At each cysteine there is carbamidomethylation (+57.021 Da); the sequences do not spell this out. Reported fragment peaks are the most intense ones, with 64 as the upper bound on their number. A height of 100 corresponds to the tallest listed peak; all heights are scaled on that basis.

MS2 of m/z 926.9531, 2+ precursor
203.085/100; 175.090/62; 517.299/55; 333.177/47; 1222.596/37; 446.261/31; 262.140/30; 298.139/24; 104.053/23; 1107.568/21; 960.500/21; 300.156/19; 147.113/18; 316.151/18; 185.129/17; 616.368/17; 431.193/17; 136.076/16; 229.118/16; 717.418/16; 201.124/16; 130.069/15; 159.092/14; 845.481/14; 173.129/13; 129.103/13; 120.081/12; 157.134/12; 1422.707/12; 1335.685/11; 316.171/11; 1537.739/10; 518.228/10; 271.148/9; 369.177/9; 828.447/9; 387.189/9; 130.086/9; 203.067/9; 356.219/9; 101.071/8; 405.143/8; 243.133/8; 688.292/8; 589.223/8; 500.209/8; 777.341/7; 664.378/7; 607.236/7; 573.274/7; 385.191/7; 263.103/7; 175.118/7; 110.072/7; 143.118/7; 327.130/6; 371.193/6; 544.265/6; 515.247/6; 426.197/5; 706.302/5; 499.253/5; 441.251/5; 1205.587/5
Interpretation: MALDSLDFDQTVALADK
Confidence in the match: 0.99
PTMs: none; Formula: C80H129N19O29S; Calculated monoisotopic mass: 1851.8924 Da; Cleavages seen: 15 of 16; Observed mass: 1851.892 Da; Termini: one end was not made by the enzyme
Assigned peaks:
203.085/100 <b2>; 175.090/62 <a2>; 517.299/55 <y5>; 333.177/47 <y3>; 1222.596/37 <y11>; 446.261/31 <y4>; 262.140/30 <y2>; 298.139/24 <unknown>; 104.053/23 <imm. M>; 1107.568/21 <y10>; 960.500/21 <y9>; 300.156/19 <internal ALD>; 147.113/18 <y1>; 316.151/18 <y3-NH3>; 185.129/17 <internal AL>; 616.368/17 <y6>; 431.193/17 <b4>; 136.076/16 <unknown>; 229.118/16 <internal LD>; 717.418/16 <y7>; 201.124/16 <internal SL>; 130.069/15 <unknown>; 159.092/14 <unknown>; 845.481/14 <y8>; 173.129/13 <internal SL-CO>; 129.103/13 <y1-H2O>; 120.081/12 <imm. F>; 157.134/12 <internal AL-CO>; 1422.707/12 <y13>; 1335.685/11 <y12>; 316.171/11 <b3>; 1537.739/10 <y14>; 518.228/10 <b5>; 271.148/9 <unknown>; 369.177/9 <unknown>; 828.447/9 <y8-NH3>; 387.189/9 <internal ALDS>; 130.086/9 <y1-NH3>; 203.067/9 <internal DS>; 356.219/9 <unknown>; 101.071/8 <imm. Q>; 405.143/8 <unknown>; 243.133/8 <unknown>; 688.292/8 <unknown>; 589.223/8 <unknown>; 500.209/8 <unknown>; 777.341/7 <unknown>; 664.378/7 <unknown>; 607.236/7 <unknown>; 573.274/7 <unknown>; 385.191/7 <unknown>; 263.103/7 <internal DF>; 175.118/7 <unknown>; 110.072/7 <unknown>; 143.118/7 <unknown>; 327.130/6 <unknown>; 371.193/6 <internal ALAD>; 544.265/6 <unknown>; 515.247/6 <unknown>; 426.197/5 <unknown>; 706.302/5 <unknown>; 499.253/5 <unknown>; 441.251/5 <unknown>; 1205.587/5 <unknown>

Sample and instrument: The sample is from Methylomonas sp. The study asks why a single-point mutation (L219M) in alanyl-tRNA synthetase raises lactate tolerance in the methanotroph Methylomonas sp. DH-1. Whole-cell proteomes of strains carrying wild-type AlaRS or AlaRS L219M were compared under normal growth and lactate stress. Conditions of this sample: strain: DH-1; material: cells; medium: nitrate mineral salts medium with 20% methane. The digestion used trypsin. Precursors were fragmented using HCD; instrument: Q Exactive Plus.